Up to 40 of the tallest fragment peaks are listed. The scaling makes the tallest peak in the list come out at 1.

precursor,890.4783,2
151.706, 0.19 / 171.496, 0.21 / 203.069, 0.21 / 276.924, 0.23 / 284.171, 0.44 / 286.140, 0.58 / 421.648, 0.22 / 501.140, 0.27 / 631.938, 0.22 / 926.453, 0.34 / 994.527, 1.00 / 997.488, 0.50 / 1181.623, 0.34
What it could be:
1) ADVVTLALAGDIDELHK	0.90
Mods: none; Molecular formula: C78H130N20O27; Monoisotopic mass: 1778.9414 Da; Error: +0.3 ppm; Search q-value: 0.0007; Observed mass: 1778.942 Da; Residues the ladder does not order: A1-V3, V4-L6, A7-L8, G10-L15, H16-K17
Assigned peaks: 284.171 [y2]; 926.453 [y8]; 997.488 [y9]; 1181.623 [y11]; 286.140 [b3]

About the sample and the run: The sample was digested using trypsin. Acquisition was done on Orbitrap Fusion. These are deconvoluted peaks, so an ion of higher charge, the precursor included, can appear at its 1+ m/z.